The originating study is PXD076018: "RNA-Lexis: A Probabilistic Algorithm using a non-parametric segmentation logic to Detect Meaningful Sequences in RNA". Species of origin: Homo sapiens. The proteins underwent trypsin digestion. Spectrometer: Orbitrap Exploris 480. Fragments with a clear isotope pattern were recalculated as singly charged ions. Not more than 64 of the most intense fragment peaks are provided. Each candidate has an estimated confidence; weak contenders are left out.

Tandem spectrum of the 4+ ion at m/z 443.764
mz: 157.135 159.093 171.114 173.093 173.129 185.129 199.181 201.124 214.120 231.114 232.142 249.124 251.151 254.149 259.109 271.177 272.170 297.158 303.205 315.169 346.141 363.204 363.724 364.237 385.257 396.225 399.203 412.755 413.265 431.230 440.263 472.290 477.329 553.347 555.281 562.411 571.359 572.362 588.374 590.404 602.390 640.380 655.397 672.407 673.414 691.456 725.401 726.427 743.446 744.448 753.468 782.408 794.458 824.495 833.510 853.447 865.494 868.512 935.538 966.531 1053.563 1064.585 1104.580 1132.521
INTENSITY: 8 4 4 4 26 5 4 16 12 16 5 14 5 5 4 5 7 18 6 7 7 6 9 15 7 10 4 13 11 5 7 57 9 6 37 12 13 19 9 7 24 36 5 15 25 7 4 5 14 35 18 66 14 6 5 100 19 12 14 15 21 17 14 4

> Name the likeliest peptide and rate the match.
ILHLLTQEALSIHGVK
Est. probability: 90%
Other possibilities: nothing close

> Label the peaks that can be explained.
y6	640.380
y7	753.468
y10-NH3	1064.585
b3	364.237
y9-H2O	935.538
y8^2	412.755
a5	562.411
b5	590.404
b6	691.456
y4	440.263
y5	553.347
y3	303.205
y8	824.495
b13-H2O^2	726.427
a2	199.181

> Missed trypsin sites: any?
No, none.

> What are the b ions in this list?
b3, b5 and b6.